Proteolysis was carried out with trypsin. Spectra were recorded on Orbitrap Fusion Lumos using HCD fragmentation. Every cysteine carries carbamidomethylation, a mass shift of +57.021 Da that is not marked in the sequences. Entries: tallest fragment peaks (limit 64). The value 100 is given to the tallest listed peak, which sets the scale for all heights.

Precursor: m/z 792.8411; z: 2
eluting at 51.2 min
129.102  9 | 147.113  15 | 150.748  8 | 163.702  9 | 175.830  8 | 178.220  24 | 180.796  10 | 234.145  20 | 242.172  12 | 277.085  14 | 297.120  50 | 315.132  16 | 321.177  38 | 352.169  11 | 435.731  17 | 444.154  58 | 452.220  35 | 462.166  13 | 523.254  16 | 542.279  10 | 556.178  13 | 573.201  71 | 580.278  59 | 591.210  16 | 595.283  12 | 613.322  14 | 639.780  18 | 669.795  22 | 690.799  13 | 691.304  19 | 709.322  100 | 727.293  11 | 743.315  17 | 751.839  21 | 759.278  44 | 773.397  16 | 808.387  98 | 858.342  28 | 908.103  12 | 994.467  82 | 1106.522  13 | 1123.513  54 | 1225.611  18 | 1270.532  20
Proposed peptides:
1. EGQM(+15.99)EWVEGAMSSK (near certain, 99%)
Calculated monoisotopic mass: 1583.6596 Da | Intensity explained: 75% | Bond coverage: 11 of 13 | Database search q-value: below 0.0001
Peak annotations:
129.102  9 y(1)-H2O+ | 147.113  15 y(1)+ | 150.748  8 n/a | 163.702  9 n/a | 175.830  8 n/a | 178.220  24 n/a | 180.796  10 n/a | 234.145  20 y(2)+ | 242.172  12 n/a | 277.085  14 int. M(+15.99)E | 297.120  50 b(3)-H2O+ | 315.132  16 b(3)+ | 321.177  38 y(3)+ | 352.169  11 n/a | 435.731  17 n/a | 444.154  58 b(4)-H2O+ | 452.220  35 y(4)+ | 462.166  13 b(4)+ | 523.254  16 y(5)+ | 542.279  10 n/a | 556.178  13 n/a | 573.201  71 b(5)-H2O+ | 580.278  59 y(6)+ | 591.210  16 b(5)+ | 595.283  12 n/a | 613.322  14 n/a | 639.780  18 n/a | 669.795  22 n/a | 690.799  13 y(12)-H2O++ | 691.304  19 y(7)-H2O+ | 709.322  100 y(7)+ | 727.293  11 n/a | 743.315  17 n/a | 751.839  21 n/a | 759.278  44 b(6)-H2O+ | 773.397  16 n/a | 808.387  98 y(8)+ | 858.342  28 b(7)-H2O+ | 908.103  12 n/a | 994.467  82 y(9)+ | 1106.522  13 n/a | 1123.513  54 y(10)+ | 1225.611  18 n/a | 1270.532  20 y(11)+